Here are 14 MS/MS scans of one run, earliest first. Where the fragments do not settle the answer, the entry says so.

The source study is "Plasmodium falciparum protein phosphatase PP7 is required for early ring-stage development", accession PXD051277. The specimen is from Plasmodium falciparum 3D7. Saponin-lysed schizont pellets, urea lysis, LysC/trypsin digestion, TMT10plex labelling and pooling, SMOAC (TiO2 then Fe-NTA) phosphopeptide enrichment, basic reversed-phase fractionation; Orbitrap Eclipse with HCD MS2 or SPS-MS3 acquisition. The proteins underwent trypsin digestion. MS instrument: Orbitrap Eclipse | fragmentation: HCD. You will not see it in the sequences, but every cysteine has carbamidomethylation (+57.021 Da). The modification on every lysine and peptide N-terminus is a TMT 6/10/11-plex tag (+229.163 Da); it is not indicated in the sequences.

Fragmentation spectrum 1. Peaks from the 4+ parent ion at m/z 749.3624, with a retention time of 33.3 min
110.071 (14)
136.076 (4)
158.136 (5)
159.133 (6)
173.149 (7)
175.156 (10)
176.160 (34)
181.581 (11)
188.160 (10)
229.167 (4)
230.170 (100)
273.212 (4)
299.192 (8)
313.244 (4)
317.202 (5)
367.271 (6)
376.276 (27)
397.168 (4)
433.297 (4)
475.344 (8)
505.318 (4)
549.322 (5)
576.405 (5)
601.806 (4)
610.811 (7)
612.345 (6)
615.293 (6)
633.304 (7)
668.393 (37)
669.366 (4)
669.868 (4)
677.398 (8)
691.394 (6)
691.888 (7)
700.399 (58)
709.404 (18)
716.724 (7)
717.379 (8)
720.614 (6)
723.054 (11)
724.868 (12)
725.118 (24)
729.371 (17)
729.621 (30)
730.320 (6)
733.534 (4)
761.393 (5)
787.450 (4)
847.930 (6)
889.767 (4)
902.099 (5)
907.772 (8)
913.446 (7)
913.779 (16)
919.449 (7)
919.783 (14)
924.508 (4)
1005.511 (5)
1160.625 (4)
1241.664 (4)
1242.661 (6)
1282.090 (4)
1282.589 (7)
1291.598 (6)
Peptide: SS[Phospho]NDDKDNNENCSNEKK
Est. probability: 55%
Alternative assignments: S[Phospho]SNDDKDNNENCSNEKK, 40%
Source protein: N-acetyltransferase, GNAT family, putative (PF3D7_1437000, Q8IL96)
Protein positions: 359-375
Annotation (top candidate): 376.276 y1; 733.534 y2; 367.271 y2 2+; 612.345 y6 2+; 669.366 y7 2+; 847.930 y10 2+; 723.054 y12 3+; 761.393 y13 3+; 317.202 b1; 615.293 b4-H3PO4; 730.320 b5-H3PO4; 601.806 b7-H3PO4 2+; 724.868 prec-H3PO4 4+; 230.170 cleaved tag; 669.868 y7 2+ M+1; 725.118 prec-H3PO4 4+ M+1

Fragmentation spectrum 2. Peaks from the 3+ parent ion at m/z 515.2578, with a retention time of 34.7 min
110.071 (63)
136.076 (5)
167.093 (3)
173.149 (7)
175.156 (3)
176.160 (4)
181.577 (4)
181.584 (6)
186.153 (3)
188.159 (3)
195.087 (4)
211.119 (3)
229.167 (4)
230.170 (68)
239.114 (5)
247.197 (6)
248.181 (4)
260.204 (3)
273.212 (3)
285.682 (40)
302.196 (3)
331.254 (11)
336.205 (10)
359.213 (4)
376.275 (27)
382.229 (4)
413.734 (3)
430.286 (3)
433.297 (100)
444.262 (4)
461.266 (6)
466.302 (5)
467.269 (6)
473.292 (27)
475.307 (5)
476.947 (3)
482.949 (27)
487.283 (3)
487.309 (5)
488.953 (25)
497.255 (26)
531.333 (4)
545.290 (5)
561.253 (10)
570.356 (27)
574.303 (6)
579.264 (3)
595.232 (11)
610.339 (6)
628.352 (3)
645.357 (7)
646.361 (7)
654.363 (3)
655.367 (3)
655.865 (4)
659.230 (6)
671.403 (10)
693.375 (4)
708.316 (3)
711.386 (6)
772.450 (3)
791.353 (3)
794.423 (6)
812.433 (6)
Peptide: M[Oxidation]S[Phospho]DLTTHGK
Est. probability: 98%
Bond coverage: 6 of 8
Source protein: Uncharacterized protein (PF3D7_0522100, Q8I3P2)
Protein positions: 35-43
Annotation: 376.275 y1; 433.297 y2; 570.356 y3; 285.682 y3 2+; 671.403 y4; 336.205 y4 2+; 772.450 y5; 659.230 b3; 561.253 b3-H3PO4; 595.232 b3-CH4SO; 708.316 b4-CH4SO; 167.093 int. HG-CO; 195.087 int. HG; 211.119 int. TH-CO; 239.114 int. TH; 110.071 imm H; 230.170 cleaved tag

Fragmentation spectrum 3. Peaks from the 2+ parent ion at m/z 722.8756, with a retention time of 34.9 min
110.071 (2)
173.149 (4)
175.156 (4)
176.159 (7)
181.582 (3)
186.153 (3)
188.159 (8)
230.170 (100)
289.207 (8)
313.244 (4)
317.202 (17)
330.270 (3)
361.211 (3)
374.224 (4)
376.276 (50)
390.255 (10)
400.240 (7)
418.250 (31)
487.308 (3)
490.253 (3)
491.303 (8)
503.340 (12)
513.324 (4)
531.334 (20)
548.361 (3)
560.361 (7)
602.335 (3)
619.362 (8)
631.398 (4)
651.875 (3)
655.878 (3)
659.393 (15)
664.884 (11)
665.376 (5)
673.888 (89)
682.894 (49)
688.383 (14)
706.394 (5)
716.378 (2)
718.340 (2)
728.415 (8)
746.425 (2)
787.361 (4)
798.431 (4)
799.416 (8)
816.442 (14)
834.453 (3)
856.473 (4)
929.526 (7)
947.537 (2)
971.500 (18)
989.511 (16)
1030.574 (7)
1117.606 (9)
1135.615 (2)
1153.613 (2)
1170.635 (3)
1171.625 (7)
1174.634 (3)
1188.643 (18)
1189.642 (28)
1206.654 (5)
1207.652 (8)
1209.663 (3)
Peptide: STIQS[Phospho]QDK
Est. probability: 99%
Bond coverage: 7 of 7
Source protein: Amino acid transporter, putative (PF3D7_1208400, Q8I5W4)
Protein positions: 1329-1336
Annotation: 376.276 y1; 491.303 y2; 619.362 y3; 317.202 b1; 418.250 b2; 531.334 b3; 659.393 b4; 602.335 y3-NH3; 688.383 y4-H3PO4; 816.442 y5-H3PO4; 929.526 y6-H3PO4; 1030.574 y7-H3PO4; 400.240 b2-H2O; 513.324 b3-H2O; 728.415 b5-H3PO4; 856.473 b6-H3PO4; 971.500 b7-H3PO4; 289.207 a1; 390.255 a2; 503.340 a3; 631.398 a4; 673.888 prec-H3PO4 2+; 230.170 cleaved tag

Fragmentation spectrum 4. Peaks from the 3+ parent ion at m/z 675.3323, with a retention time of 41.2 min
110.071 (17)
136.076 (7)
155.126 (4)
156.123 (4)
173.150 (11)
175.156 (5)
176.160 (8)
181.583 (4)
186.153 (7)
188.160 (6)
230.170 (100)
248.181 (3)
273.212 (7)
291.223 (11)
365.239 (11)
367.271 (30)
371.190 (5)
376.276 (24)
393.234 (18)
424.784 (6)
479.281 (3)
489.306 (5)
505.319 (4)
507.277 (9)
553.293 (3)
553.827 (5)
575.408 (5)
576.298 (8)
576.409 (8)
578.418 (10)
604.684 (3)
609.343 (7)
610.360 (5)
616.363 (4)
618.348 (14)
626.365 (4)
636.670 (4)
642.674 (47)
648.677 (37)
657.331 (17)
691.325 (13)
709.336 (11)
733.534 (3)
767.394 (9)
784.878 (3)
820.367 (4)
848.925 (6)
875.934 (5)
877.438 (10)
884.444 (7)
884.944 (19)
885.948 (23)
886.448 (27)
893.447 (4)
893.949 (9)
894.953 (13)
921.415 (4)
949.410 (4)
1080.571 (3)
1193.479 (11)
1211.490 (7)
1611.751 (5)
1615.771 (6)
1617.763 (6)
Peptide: YNS[Phospho]DEEEDKK
Est. probability: 99%
Bond coverage: 8 of 9
Source protein: Pre-mRNA-splicing factor CWC26, putative (PF3D7_1246600, Q8I4W6)
Protein positions: 200-209
Annotation: 376.276 y1; 733.534 y2; 367.271 y2 2+; 424.784 y3 2+; 489.306 y4 2+; 553.827 y5 2+; 618.348 y6 2+; 393.234 b1; 507.277 b2; 609.343 y6-H2O 2+; 767.394 y9-H3PO4 2+; 576.298 b3-H3PO4; 691.325 b4-H3PO4; 820.367 b5-H3PO4; 949.410 b6-H3PO4; 1193.479 b8-H3PO4; 365.239 a1; 479.281 a2; 642.674 prec-H3PO4 3+; 136.076 imm Y; 230.170 cleaved tag

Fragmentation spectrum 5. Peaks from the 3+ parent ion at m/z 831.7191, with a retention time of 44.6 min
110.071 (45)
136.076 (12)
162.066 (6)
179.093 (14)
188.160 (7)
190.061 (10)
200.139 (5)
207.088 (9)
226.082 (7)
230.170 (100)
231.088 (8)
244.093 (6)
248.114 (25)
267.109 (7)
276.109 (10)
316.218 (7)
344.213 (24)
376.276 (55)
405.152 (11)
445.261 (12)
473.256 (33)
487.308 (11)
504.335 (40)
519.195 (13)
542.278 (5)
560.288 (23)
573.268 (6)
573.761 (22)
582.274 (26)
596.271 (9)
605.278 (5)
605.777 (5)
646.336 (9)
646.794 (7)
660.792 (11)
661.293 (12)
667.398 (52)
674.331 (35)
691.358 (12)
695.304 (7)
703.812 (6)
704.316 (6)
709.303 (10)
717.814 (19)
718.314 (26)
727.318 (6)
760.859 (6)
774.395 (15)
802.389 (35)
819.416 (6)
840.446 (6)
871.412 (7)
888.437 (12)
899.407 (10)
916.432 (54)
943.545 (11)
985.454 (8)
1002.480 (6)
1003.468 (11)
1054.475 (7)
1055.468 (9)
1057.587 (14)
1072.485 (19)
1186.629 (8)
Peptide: NESNQNSS[Phospho]HENIYYQK
Est. probability: 90%
Alternative assignments: NESNQNS[Phospho]SHENIYYQK, 5%
Bond coverage: 13 of 15
Source protein: Basal complex transmembrane protein 1 (PF3D7_0611600, C6KSW1)
Protein positions: 395-410
Annotation (top candidate): 376.276 y1; 504.335 y2; 667.398 y3; 943.545 y5; 1057.587 y6; 1186.629 y7; 344.213 b1; 473.256 b2; 560.288 b3; 674.331 b4; 802.389 b5; 916.432 b6; 1003.468 b7; 487.308 y2-NH3; 542.278 b3-H2O; 899.407 b6-NH3; 985.454 b7-H2O; 1072.485 b8-H3PO4; 605.278 b9-H3PO4 2+; 316.218 a1; 445.261 a2; 646.336 a4; 774.395 a5; 888.437 a6; 226.082 int. EN-H2O; 244.093 int. EN; 267.109 int. HE; 110.071 imm H; 136.076 imm Y; 230.170 cleaved tag; 605.777 b9-H3PO4 2+ M+1

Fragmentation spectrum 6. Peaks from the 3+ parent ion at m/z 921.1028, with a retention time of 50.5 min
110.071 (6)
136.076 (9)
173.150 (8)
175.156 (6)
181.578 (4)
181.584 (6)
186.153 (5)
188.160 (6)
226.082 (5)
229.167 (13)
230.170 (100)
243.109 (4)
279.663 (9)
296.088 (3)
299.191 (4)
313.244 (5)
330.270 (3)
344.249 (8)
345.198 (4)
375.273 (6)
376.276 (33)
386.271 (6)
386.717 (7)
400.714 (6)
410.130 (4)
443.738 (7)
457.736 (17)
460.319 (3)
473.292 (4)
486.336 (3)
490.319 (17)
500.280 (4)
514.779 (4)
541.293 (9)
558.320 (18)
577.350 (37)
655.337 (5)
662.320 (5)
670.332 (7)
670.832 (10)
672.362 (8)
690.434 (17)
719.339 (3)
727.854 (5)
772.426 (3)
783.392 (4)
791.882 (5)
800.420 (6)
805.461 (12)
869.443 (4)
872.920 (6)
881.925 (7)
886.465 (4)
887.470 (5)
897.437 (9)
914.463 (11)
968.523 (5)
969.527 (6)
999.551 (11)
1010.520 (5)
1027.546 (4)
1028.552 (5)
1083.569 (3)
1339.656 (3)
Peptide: RGDNQNLQS[Phospho]DNQNYDISNK
Est. probability: 99%
Bond coverage: 12 of 18
Source protein: Vacuolar protein sorting-associated protein 9, putative (PF3D7_0815800, Q8IAZ5)
Protein positions: 1539-1557
Annotation: 376.276 y1; 490.319 y2; 577.350 y3; 690.434 y4; 805.461 y5; 968.523 y6; 386.271 b1; 558.320 b3; 279.663 b3 2+; 672.362 b4; 800.420 b5; 400.714 b5 2+; 914.463 b6; 457.736 b6 2+; 1027.546 b7; 473.292 y2-NH3; 541.293 b3-NH3; 655.337 b4-NH3; 783.392 b5-NH3; 897.437 b6-NH3; 1010.520 b7-NH3; 1339.656 b10-H3PO4; 670.332 b10-H3PO4 2+; 772.426 a5; 886.465 a6; 999.551 a7; 243.109 int. NQ; 136.076 imm Y; 230.170 cleaved tag; 670.832 b10-H3PO4 2+ M+1; 969.527 y6 M+1; 1028.552 b7 M+1

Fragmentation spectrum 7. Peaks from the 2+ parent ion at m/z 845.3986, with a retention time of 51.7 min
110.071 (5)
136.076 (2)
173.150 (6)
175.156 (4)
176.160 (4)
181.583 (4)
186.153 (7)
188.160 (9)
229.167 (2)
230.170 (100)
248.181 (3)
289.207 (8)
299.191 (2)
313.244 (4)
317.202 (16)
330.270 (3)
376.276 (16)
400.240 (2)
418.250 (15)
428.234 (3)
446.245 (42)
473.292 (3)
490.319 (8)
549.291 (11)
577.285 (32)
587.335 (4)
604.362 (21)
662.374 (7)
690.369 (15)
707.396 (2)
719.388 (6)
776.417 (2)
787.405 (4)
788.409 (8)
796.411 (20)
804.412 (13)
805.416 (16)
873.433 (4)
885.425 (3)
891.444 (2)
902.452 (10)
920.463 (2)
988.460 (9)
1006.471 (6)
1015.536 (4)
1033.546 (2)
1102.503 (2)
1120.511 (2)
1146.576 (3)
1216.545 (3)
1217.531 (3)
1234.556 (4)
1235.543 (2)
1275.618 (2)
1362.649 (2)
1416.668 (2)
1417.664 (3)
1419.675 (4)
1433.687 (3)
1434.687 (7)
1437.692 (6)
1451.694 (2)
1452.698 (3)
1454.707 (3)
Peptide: SEMLNS[Phospho]DNNK
Est. probability: 99%
Bond coverage: 9 of 9
Source protein: Uncharacterized protein (PF3D7_0530300, C0H4G8)
Protein positions: 980-989
Annotation: 376.276 y1; 490.319 y2; 604.362 y3; 719.388 y4; 317.202 b1; 446.245 b2; 577.285 b3; 690.369 b4; 804.412 b5; 473.292 y2-NH3; 587.335 y3-NH3; 788.409 y5-H3PO4; 902.452 y6-H3PO4; 1015.536 y7-H3PO4; 1146.576 y8-H3PO4; 1275.618 y9-H3PO4; 428.234 b2-H2O; 873.433 b6-H3PO4; 988.460 b7-H3PO4; 1102.503 b8-H3PO4; 1216.545 b9-H3PO4; 289.207 a1; 418.250 a2; 549.291 a3; 662.374 a4; 776.417 a5; 796.411 prec-H3PO4 2+; 230.170 cleaved tag

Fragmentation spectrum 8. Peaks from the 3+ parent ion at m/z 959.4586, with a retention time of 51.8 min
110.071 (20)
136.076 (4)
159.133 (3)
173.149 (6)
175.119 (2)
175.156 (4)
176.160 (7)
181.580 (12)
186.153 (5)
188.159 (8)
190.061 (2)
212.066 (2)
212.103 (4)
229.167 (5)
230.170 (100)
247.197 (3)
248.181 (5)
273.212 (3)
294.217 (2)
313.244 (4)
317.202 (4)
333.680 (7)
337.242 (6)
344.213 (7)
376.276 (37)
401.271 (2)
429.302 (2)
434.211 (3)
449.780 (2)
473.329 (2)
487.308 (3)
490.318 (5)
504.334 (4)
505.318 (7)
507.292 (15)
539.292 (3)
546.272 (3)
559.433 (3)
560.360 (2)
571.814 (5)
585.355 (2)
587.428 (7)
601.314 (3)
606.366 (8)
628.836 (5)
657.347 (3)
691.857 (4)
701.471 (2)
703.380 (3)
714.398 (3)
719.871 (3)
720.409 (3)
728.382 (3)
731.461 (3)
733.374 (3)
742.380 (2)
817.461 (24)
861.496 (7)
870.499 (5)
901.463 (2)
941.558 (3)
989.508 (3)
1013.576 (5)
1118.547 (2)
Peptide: KNM[Oxidation]NDENGS[Phospho]TIEGDPNTEK
Est. probability: 60%
Alternative assignments: KNM[Oxidation]NDENGST[Phospho]IEGDPNTEK, 40%
Source protein: Uncharacterized protein (PF3D7_0807600, C0H4S8)
Protein positions: 2-20
Annotation (top candidate): 376.276 y1; 505.318 y2; 606.366 y3; 720.409 y4; 817.461 y5; 989.508 y7; 1118.547 y8; 587.428 b1; 294.217 b1 2+; 701.471 b2; 539.292 b5 2+; 487.308 y2-H2O; 703.380 y4-NH3; 1013.576 b5-CH4SO; 559.433 a1; 230.170 cleaved tag

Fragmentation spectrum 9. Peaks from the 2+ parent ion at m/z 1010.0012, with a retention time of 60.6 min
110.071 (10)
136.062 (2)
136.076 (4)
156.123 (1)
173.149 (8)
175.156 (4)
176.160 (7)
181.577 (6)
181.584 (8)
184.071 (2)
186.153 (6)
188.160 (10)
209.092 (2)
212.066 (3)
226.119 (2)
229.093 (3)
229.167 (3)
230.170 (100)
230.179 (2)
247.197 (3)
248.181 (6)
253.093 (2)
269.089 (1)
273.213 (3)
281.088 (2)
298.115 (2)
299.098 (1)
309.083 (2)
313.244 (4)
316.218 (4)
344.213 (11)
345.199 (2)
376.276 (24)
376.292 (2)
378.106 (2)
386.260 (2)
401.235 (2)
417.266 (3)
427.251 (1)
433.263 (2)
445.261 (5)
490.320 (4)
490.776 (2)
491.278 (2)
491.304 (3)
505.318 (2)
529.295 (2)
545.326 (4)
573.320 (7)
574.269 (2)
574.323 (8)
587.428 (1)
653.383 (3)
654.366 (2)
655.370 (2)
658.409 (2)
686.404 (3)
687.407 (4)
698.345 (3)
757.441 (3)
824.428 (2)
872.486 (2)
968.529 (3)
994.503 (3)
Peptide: NTQLANNS[Phospho]NVYDK
Est. probability: 98%
Bond coverage: 8 of 12
Source protein: Uncharacterized protein (PF3D7_0522100, Q8I3P2)
Protein positions: 166-178
Annotation: 376.276 y1; 491.304 y2; 654.366 y3; 344.213 b1; 445.261 b2; 573.320 b3; 686.404 b4; 757.441 b5; 427.251 b2-H2O; 316.218 a1; 417.266 a2; 545.326 a3; 658.409 a4; 136.076 imm Y; 230.170 cleaved tag

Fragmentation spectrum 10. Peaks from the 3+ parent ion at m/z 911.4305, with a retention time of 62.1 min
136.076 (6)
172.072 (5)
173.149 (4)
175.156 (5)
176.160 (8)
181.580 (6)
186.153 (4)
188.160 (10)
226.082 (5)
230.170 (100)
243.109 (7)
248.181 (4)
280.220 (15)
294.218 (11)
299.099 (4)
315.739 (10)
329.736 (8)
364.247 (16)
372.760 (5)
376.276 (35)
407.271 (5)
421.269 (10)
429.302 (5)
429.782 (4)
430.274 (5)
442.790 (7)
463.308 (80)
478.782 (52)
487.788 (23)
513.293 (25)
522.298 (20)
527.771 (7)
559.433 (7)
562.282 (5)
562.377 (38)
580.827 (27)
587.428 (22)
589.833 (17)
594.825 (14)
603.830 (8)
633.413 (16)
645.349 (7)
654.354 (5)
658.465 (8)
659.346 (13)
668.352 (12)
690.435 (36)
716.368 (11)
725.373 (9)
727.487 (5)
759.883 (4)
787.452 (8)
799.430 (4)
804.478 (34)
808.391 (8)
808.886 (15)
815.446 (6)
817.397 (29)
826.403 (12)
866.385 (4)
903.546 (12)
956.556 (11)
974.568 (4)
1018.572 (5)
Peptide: KAS[Phospho]NDSYENS[Phospho]DVNGAVSK
Est. probability: 95%
Bond coverage: 11 of 17
Source protein: DnaJ protein, putative (PF3D7_0823800, Q8IB72)
Protein positions: 4-21
Annotation: 376.276 y1; 463.308 y2; 562.377 y3; 633.413 y4; 690.435 y5; 804.478 y6; 903.546 y7; 1018.572 y8; 587.428 b1; 294.218 b1 2+; 658.465 b2; 329.736 b2 2+; 527.771 b5 2+; 787.452 y6-NH3; 727.487 b3-H3PO4; 364.247 b3-H3PO4 2+; 421.269 b4-H3PO4 2+; 956.556 b5-H3PO4; 478.782 b5-H3PO4 2+; 522.298 b6-H3PO4 2+; 562.282 b6-H2O 2+; 603.830 b7-H3PO4 2+; 668.352 b8-H3PO4 2+; 725.373 b9-H3PO4 2+; 866.385 b11-H3PO4 2+; 559.433 a1; 172.072 int. NG; 243.109 int. NGA; 136.076 imm Y; 230.170 cleaved tag

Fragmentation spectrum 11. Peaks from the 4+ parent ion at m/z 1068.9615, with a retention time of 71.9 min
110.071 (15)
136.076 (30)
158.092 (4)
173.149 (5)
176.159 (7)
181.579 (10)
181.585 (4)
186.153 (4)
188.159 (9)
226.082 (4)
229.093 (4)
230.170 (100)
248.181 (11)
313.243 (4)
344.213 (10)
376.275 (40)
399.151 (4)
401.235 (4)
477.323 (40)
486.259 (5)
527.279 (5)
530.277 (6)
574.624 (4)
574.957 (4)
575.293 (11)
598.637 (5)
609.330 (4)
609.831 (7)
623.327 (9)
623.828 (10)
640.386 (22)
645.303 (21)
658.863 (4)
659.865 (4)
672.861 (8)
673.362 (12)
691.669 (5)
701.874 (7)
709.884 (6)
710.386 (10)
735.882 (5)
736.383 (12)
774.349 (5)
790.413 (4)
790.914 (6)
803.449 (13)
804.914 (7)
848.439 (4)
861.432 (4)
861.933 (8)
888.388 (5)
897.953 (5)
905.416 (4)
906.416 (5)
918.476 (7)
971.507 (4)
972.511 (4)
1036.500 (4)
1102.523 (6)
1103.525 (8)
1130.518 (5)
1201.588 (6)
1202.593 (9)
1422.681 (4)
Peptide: NGEDENKVGS[Phospho]HNAYDNDQNNGYVS[Phospho]DDYYTK
Est. probability: 90%
Bond coverage: 13 of 29
Source protein: Kelch domain-containing protein, putative (PF3D7_1468100, Q8IKF6)
Protein positions: 1452-1481
Annotation: 376.275 y1; 477.323 y2; 640.386 y3; 803.449 y4; 918.476 y5; 344.213 b1; 401.235 b2; 530.277 b3; 645.303 b4; 774.349 b5; 888.388 b6; 623.327 b7 2+; 672.861 b8 2+; 1102.523 y7-H3PO4; 1201.588 y8-H3PO4; 735.882 b10-H3PO4 2+; 861.432 b12-H3PO4 2+; 229.093 int. NN; 110.071 imm H; 136.076 imm Y; 230.170 cleaved tag; 623.828 b7 2+ M+1; 673.362 b8 2+ M+1; 1103.525 y7-H3PO4 M+1; 1202.593 y8-H3PO4 M+1

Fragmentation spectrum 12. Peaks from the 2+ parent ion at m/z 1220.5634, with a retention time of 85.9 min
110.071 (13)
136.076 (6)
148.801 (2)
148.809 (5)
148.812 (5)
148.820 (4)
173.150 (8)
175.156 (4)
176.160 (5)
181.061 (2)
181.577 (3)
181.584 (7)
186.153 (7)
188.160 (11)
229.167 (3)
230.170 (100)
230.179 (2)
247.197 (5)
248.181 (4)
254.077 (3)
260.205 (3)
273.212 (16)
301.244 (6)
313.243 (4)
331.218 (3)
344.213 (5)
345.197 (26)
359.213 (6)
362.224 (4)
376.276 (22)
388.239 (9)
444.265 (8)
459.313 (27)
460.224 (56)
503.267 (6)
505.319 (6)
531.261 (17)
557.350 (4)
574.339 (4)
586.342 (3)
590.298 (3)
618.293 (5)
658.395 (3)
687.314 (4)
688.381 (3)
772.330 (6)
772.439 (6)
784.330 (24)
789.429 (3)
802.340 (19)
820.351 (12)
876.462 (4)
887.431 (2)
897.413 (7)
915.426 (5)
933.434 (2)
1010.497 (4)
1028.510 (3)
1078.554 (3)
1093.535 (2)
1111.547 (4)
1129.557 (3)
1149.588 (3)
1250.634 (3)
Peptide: DDASSDILT[Phospho]ATTSTNDM[Oxidation]K
Est. probability: 30%
Alternative assignments: DDASSDILTATTS[Phospho]TNDM[Oxidation]K, 15%; DDASSDILTATTST[Phospho]NDM[Oxidation]K, 15%; DDASSDILTAT[Phospho]TSTNDM[Oxidation]K, 10%
Annotation (top candidate): 376.276 y1; 345.197 b1; 460.224 b2; 531.261 b3; 618.293 b4; 820.351 b6; 933.434 b7; 459.313 y2-CH4SO; 574.339 y3-CH4SO; 688.381 y4-CH4SO; 789.429 y5-CH4SO; 876.462 y6-CH4SO; 1078.554 y8-CH4SO; 1149.588 y9-CH4SO; 687.314 b5-H2O; 802.340 b6-H2O; 915.426 b7-H2O; 1028.510 b8-H2O; 1129.557 b9-H3PO4; 503.267 a3; 590.298 a4; 230.170 cleaved tag

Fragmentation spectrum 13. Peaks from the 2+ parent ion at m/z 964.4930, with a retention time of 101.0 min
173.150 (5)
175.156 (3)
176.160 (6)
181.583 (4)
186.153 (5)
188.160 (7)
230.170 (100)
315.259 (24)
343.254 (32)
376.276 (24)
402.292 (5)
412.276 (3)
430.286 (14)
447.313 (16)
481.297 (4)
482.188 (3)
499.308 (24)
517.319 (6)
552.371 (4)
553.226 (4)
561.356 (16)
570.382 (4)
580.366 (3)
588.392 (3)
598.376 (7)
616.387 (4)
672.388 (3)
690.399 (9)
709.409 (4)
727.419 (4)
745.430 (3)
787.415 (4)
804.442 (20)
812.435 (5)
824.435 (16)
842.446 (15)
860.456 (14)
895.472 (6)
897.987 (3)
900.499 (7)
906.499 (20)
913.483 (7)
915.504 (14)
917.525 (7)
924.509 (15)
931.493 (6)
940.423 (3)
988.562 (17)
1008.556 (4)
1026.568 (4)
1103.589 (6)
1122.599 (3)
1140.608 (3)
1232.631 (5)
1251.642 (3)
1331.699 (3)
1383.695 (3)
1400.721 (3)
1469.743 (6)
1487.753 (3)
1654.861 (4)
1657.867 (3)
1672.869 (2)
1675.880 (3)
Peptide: LSS[Phospho]VEDAINENAK
Est. probability: 98%
Bond coverage: 12 of 12
Source protein: AP-3 complex subunit mu, putative (PF3D7_1440700, Q8IL63)
Protein positions: 430-442
Annotation: 376.276 y1; 447.313 y2; 561.356 y3; 690.399 y4; 804.442 y5; 917.525 y6; 988.562 y7; 1103.589 y8; 1232.631 y9; 1331.699 y10; 343.254 b1; 430.286 b2; 940.423 b6; 672.388 y4-H2O; 787.415 y5-NH3; 900.499 y6-NH3; 1400.721 y11-H3PO4; 1487.753 y12-H3PO4; 412.276 b2-H2O; 499.308 b3-H3PO4; 598.376 b4-H3PO4; 727.419 b5-H3PO4; 842.446 b6-H3PO4; 913.483 b7-H3PO4; 1026.568 b8-H3PO4; 1140.608 b9-H3PO4; 1383.695 b11-H3PO4; 315.259 a1; 402.292 a2; 915.504 prec-H3PO4 2+; 230.170 cleaved tag

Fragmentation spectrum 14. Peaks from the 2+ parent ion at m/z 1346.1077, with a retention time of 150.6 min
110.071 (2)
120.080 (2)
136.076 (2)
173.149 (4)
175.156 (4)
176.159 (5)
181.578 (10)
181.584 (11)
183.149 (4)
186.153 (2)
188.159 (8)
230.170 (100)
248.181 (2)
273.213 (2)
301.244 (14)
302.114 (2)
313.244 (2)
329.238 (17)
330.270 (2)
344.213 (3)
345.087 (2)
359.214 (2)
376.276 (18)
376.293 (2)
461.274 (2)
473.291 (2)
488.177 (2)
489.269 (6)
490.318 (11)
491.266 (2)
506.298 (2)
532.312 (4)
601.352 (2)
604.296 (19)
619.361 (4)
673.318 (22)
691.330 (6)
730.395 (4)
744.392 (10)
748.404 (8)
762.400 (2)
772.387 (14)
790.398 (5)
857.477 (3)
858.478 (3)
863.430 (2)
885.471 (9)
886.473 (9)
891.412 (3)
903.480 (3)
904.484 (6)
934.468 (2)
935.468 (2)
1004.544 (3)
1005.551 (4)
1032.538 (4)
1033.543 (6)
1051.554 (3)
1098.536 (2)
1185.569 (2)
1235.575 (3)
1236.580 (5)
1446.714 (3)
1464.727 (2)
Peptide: VCDSVLFPIS[Phospho]S[Phospho]YADEENK
Est. probability: 55%
Alternative assignments: VCDSVLFPIS[Phospho]SY[Phospho]ADEENK, 20%; VCDSVLFPISS[Phospho]Y[Phospho]ADEENK, 15%
Source protein: Uncharacterized protein (PF3D7_1359900, A0A5K1K916)
Protein positions: 1886-1903
Annotation (top candidate): 376.276 y1; 490.318 y2; 619.361 y3; 748.404 y4; 863.430 y5; 934.468 y6; 329.238 b1; 489.269 b2; 604.296 b3; 691.330 b4; 790.398 b5; 903.480 b6; 473.291 y2-NH3; 601.352 y3-H2O; 730.395 y4-H2O; 673.318 b4-H2O; 772.387 b5-H2O; 885.471 b6-H2O; 1032.538 b7-H2O; 301.244 a1; 461.274 a2; 762.400 a5; 120.080 imm F; 136.076 imm Y; 230.170 cleaved tag; 886.473 b6-H2O M+1; 935.468 y6 M+1